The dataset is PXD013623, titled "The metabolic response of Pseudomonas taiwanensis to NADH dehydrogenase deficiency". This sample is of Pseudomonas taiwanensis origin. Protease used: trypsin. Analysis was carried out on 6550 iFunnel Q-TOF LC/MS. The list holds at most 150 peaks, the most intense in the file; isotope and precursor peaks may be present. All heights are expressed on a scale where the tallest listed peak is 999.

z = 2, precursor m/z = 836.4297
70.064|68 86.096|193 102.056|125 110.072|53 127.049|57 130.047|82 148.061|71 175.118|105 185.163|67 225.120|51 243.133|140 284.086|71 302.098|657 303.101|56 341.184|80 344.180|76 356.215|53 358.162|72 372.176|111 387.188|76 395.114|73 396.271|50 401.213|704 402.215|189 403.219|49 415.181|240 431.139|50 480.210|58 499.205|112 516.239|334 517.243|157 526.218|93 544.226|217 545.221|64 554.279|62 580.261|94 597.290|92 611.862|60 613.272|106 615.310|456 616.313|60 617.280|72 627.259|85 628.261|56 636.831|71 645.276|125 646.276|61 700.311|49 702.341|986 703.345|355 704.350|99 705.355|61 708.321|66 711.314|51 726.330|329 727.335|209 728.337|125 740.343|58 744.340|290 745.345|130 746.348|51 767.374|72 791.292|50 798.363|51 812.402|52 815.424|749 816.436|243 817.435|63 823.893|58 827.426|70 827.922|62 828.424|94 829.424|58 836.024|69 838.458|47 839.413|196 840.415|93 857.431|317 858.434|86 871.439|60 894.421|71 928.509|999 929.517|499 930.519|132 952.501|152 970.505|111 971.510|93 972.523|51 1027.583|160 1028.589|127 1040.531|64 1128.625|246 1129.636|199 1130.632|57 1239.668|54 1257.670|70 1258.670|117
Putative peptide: GDELETVILSVDPER
Conf.: 0.90
Next best: none
Formula: C71H118N18O28; Precursor error: +5.1 ppm; Share of listed intensity explained: 82%; Bond coverage: 11 of 14; Protein's organism: Pseudomonas taiwanensis; Measured neutral mass: 1670.845 Da; Residues the ladder does not order: G1-E3, P13-E14
Explained peaks:
immonium P 70.06
immonium L/I 86.10
immonium E 102.06
y1 175.12
internal EL 243.13
b3-H2O 284.09
b3 302.10
b3 M+1 303.10
internal LET 344.18
internal DEL 358.16
internal ELE 372.18
a4 387.19
y3 401.21
y3 M+1 402.22
y3 M+2 403.22
b4 415.18
y4 516.24
y4 M+1 517.24
b5-H2O 526.22
b5 544.23
y5-H2O 597.29
y5 615.31
y5 M+1 616.31
a6 617.28
b6-H2O 627.26
b6-H2O M+1 628.26
b6 645.28
b6 M+1 646.28
y6 702.34
y6 M+1 703.35
y6 M+2 704.35
y6 M+3 705.36
b7-H2O 726.33
b7-H2O M+1 727.34
b7-H2O M+2 728.34
b7 744.34
b7 M+1 745.35
b7 M+2 746.35
y7 815.42
parent-H2O++ 827.43
parent-H2O++ M+1 827.92
parent-H2O++ M+2 828.42
a8 829.42
b8-H2O 839.41
b8-H2O M+1 840.42
b8 857.43
b8 M+1 858.43
y8 928.51
y8 M+1 929.52
y8 M+2 930.52
b9-H2O 952.50
b9 970.51
b9 M+1 971.51
y9 1027.58
y9 M+1 1028.59
y10 1128.63
y10 M+1 1129.64
y10 M+2 1130.63
y11-H2O 1239.67
y11 1257.67